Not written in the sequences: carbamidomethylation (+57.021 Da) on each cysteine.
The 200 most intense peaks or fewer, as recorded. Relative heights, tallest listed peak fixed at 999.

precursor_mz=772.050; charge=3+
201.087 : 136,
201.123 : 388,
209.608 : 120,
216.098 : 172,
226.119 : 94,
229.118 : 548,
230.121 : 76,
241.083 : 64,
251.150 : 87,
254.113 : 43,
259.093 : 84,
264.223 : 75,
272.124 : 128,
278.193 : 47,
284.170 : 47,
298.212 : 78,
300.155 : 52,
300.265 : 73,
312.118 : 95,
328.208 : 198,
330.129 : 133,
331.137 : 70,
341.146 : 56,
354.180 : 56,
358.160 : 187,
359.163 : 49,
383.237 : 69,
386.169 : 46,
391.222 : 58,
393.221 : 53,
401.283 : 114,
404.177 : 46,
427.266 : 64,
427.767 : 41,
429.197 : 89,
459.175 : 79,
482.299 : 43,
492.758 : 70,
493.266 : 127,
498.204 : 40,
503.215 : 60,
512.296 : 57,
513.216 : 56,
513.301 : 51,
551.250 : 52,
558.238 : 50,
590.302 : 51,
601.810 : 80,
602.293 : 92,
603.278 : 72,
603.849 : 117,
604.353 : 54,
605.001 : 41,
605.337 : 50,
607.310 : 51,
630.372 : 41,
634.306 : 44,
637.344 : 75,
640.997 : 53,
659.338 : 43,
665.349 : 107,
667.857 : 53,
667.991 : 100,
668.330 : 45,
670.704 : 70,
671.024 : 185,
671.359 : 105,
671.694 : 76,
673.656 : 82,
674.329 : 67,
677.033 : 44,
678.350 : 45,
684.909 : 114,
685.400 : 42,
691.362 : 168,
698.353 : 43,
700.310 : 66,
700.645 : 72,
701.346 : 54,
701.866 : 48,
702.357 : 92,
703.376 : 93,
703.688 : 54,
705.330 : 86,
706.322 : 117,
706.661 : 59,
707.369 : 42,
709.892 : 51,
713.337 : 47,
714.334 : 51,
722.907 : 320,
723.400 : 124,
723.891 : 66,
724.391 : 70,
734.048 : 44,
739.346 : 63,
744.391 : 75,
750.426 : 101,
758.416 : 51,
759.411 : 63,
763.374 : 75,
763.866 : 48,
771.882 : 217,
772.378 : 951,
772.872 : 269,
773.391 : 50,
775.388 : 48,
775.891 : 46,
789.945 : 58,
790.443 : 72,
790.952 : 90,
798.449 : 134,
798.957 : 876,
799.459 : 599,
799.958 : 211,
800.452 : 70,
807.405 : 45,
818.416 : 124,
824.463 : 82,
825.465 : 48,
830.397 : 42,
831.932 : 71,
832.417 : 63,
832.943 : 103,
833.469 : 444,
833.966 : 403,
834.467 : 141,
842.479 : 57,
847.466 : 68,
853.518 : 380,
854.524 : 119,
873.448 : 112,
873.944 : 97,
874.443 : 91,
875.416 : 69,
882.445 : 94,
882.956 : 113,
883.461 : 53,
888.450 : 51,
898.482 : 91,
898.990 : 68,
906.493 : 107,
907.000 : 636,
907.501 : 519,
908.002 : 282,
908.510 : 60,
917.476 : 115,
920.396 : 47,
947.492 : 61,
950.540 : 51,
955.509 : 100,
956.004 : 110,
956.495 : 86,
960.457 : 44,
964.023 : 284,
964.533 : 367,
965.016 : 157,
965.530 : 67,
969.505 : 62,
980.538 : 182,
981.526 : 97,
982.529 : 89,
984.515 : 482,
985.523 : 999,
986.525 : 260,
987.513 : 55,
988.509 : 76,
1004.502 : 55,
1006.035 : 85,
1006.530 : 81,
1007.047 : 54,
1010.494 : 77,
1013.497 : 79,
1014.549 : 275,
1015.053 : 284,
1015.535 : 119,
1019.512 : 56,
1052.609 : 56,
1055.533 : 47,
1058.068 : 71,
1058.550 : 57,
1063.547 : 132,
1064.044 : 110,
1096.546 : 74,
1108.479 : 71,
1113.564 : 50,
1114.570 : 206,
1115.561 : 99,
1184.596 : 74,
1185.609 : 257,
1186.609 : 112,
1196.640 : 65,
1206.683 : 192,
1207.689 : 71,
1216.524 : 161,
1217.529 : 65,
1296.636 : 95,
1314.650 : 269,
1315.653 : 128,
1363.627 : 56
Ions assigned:
798.957	y13^2
907.000	y15-H3PO4^2
799.459	y13^2 M+1
907.501	y15-H3PO4^2 M+1
833.469	y14-H3PO4^2
833.966	y14-H3PO4^2 M+1
853.518	y7
964.533	y8-NH3
964.023	y16-H3PO4^2
1015.053	y17-H3PO4^2 M+1
908.002	y15-H3PO4^2 M+2
1014.549	y17-H3PO4^2
799.958	y13^2 M+2
1206.683	y10
834.467	y14-H3PO4^2 M+2
1063.547	y17^2
272.124	b3-H2O
854.524	y7 M+1
603.849	y10^2
401.283	y3
684.909	y11^2
873.448	y14-H2O^2
1064.044	y17^2 M+1
750.426	y12^2
873.944	y14-H2O^2 M+1
882.445	y14^2
874.443	y14-H2O^2 M+2
790.952	y13-NH3^2 M+1
1010.494	b9-H3PO4
264.223	y2
744.391	int(PMR[+6.0201]PQQ)
790.443	y13-NH3^2
1058.068	y18-H3PO4^2
1207.689	y10 M+1
1108.479	b9
800.452	y13^2 M+3
965.530	y8-NH3 M+1
427.266	y7^2
947.492	y15-NH3^2
908.510	y15-H3PO4^2 M+3
391.222	int(PMR[+6.0201])
354.180	int(PQQ)
1004.502	y16-NH3^2
604.353	y10^2 M+1
551.250	b5
590.302	int(PNLQH)
386.169	b4-H2O
404.177	b4
427.767	y7^2 M+1
Ranking:
1. TSTNFS[+79.9663]PMR[+6.0201]PQQPNLQHLK[+4.0251], firm, 99%
Mods: phosphorylation on S6, a heavy SILAC label on R9 and a SILAC label on K19
Bond coverage: 10 of 18
Measured neutral mass: 2313.128 Da
Residues the ladder does not order: T1-S2, T3-N4, P10-Q12, P13-Q16, L18-K19

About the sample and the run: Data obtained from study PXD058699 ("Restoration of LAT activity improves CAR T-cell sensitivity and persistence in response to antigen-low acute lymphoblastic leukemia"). The sample originates from Homo sapiens. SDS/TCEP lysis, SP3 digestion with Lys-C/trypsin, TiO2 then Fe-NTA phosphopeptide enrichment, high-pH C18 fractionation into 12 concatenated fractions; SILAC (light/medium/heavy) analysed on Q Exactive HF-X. Protease: trypsin. Precursors were fragmented using HCD; instrument: Q Exactive HF-X.